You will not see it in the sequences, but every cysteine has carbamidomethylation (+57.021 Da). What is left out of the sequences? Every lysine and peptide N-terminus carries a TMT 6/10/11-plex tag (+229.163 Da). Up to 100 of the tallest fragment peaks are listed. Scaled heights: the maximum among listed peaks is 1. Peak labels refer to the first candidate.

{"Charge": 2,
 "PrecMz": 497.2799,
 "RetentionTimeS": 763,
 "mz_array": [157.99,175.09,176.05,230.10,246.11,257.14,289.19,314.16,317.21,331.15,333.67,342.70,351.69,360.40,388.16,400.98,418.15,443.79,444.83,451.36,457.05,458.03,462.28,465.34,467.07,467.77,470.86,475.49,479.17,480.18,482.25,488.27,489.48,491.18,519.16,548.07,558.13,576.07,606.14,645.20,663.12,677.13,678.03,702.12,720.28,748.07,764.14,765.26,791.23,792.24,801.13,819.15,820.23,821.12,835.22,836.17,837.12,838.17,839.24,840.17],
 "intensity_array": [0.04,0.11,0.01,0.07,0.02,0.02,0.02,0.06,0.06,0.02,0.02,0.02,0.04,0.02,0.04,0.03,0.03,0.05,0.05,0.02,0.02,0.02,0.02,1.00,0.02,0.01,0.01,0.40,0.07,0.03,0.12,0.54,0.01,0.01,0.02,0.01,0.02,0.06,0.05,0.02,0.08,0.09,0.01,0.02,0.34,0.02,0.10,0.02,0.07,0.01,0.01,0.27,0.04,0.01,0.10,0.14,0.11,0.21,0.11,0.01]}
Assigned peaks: 157.99 y1-NH3; 175.09 y1; 314.16 y3-NH3; 317.21 b1; 331.15 y3; 388.16 b2; 400.98 y4-NH3; 418.15 y4; 488.27 parent-H2O^2; 576.07 b4; 606.14 y6; 663.12 b5; 677.13 y7; 678.03 y7 isotope; 702.12 b6-H2O; 720.28 b6; 791.23 a7; 819.15 b7; 820.23 b7 isotope
Shortlist:
1. SASTSGVR (secure, 99%)
Formula: C37[13C]4H73N12[15N]O15 | Theoretical neutral mass: 992.5454 Da | Precursor mass error: -0.1 ppm | Share of listed intensity explained: 39% | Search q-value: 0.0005 | Source protein: Neuronal tyrosine-phosphorylated phosphoinositide-3-kinase adapter 1 (Nyap1, Q6PFX7) | Protein positions: 724-731 | Neutral mass: 992.545 Da | Order not fixed by the main ion series: S3-T4

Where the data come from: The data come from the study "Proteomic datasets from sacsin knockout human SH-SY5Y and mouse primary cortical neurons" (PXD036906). organism=Mus musculus. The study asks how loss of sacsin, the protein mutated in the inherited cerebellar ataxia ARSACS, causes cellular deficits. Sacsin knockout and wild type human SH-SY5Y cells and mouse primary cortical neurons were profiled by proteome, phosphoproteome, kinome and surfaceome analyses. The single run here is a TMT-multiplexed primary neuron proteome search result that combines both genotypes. Proteins were proteolysed with trypsin. Peptide fragmentation: CID. Expect fragment mass errors of up to 0.5 m/z.